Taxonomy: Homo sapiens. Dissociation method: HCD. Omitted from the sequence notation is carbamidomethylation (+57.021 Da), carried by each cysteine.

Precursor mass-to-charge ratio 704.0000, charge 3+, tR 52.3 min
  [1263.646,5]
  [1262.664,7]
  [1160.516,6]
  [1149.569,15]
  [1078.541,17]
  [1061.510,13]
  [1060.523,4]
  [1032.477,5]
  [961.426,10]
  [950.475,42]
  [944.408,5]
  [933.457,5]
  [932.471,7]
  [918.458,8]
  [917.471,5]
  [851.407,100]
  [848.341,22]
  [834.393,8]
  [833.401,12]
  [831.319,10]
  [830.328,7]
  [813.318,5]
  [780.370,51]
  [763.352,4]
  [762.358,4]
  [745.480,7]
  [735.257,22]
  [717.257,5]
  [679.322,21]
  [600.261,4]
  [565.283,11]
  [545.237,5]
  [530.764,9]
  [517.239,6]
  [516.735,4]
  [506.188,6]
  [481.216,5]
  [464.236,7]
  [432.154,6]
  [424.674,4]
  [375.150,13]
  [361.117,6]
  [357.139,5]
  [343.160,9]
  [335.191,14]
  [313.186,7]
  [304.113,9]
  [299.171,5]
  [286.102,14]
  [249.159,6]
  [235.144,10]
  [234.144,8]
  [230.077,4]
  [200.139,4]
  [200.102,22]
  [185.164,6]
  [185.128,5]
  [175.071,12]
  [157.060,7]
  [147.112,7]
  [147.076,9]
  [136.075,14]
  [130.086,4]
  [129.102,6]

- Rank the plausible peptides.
  SSEAMNDILAQVATNTETSK - firm, 99%

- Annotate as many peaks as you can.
  y1-H2O: 129.102
y1-NH3: 130.086
a2: 147.076
y1: 147.112
b2-H2O: 157.060
b2: 175.071
LA internal: 185.128
AQ internal: 200.102
ND internal: 230.077
y2: 234.144
b3-H2O: 286.102
AQV internal: 299.171
b3: 304.113
LAQ internal: 313.186
y3: 335.191
NDI internal: 343.160
b4-H2O: 357.139
MND internal: 361.117
b4: 375.150
AMND internal: 432.154
y4: 464.236
b5: 506.188
y10-H2O++: 530.764
y5: 565.283
y6: 679.322
b7-H2O: 717.257
b7: 735.257
y7-H2O: 762.358
y7-NH3: 763.352
y7: 780.370
b8-H2O: 830.328
b8-NH3: 831.319
y8-H2O: 833.401
b8: 848.341
y8: 851.407
y9-H2O: 932.471
y9-NH3: 933.457
b9-NH3: 944.408
y9: 950.475
b9: 961.426
y10-H2O: 1060.523
y10-NH3: 1061.510
y10: 1078.541
y11: 1149.569
b11: 1160.516
y12: 1262.664

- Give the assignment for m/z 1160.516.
  m/z 1160.516 is assigned as b11, that is, the first 11 residues (SSEAMNDILAQ), charge 1+.